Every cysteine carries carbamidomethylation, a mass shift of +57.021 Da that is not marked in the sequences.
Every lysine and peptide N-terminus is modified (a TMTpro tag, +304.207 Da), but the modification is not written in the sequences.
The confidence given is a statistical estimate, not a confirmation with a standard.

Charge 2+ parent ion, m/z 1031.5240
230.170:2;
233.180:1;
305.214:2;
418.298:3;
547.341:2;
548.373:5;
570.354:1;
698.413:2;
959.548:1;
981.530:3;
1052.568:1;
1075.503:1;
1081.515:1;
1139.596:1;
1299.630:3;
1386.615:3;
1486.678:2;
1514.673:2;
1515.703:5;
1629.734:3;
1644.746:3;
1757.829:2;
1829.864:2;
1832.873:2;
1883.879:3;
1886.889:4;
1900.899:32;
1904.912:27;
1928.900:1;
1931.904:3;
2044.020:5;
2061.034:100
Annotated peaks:
- whole tag, 305.214
- b(1), 418.298
- b(2), 547.341
- y(2), 548.373
- y(6), 981.530
- y(7), 1052.568
- b(7), 1081.515
- y(8), 1139.596
- y(9), 1299.630
- b(10), 1386.615
- a(11), 1486.678
- b(11), 1514.673
- y(11), 1515.703
- y(12), 1644.746
Proposed peptide: LESECSAPGEQPK with a sodium ion in place of a proton (+21.982 Da) (unlocalised)
Chance of being right: 40%
Alternative assignments: something else (prob. 60%)

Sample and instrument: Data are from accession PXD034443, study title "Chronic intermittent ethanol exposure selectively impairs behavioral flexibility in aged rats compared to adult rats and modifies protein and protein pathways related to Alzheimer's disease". Species: Rattus norvegicus. The sample: material: hippocampus; time: aged (70 weeks old at start); tmt mix: ethanol gavage and water gavage rats; fraction: 16. Peptides were generated by digestion with trypsin. Instrument used: Q Exactive HF.